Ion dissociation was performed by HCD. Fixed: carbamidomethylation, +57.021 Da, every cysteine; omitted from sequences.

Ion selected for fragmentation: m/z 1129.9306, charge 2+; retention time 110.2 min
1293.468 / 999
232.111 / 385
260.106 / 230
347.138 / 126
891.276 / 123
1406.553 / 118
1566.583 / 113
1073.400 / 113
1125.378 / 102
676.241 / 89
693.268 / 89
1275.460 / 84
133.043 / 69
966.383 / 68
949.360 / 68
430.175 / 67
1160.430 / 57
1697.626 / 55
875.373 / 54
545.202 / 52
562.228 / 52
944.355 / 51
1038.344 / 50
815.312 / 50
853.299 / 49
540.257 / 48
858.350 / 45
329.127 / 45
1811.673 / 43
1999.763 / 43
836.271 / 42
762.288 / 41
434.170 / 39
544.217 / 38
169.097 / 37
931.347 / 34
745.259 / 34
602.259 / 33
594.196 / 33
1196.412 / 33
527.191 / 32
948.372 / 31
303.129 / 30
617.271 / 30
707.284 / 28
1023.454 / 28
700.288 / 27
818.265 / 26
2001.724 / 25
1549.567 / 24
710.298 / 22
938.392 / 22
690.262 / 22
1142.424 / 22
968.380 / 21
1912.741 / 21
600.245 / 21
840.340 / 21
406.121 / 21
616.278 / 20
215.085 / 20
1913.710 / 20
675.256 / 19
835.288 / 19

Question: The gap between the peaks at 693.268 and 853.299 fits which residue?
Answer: The interval measures 160.031 and matches cysteine (C) with carbamidomethylation, residue mass 160.031.

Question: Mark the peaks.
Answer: 891.276 (y7), 1038.344 (y8 +F), 1125.378 (y9 +S), 1196.412 (y10 +A), 1293.468 (y11 +P), 1406.553 (y12 +I), 1566.583 (y13 +C), 1697.626 (y14 +M), 1811.673 (y15 +N), 260.106 (b2 +CV), 347.138 (b3 +S), 562.228 (b5 +TN), 693.268 (b6 +M), 853.299 (b7 +C), 966.383 (b8 +I), 1275.460 (y11-18), 329.127 (b3-18), 430.175 (b4-18), 544.217 (b5-18), 545.202 (b5-17), 675.256 (b6-18), 676.241 (b6-17), 835.288 (b7-18), 836.271 (b7-17), 948.372 (b8-18), 949.360 (b8-17), 133.043 (a1), 232.111 (a2), 938.392 (a8), 169.097 (internal PA), 303.129 (internal STN), 406.121 (internal NMC), 434.170 (internal STNM), 540.257 (internal PASFH), 700.288 (internal PASFHC)

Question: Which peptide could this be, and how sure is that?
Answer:
#1 CVSTNMCIPASFHCDEESD 0.99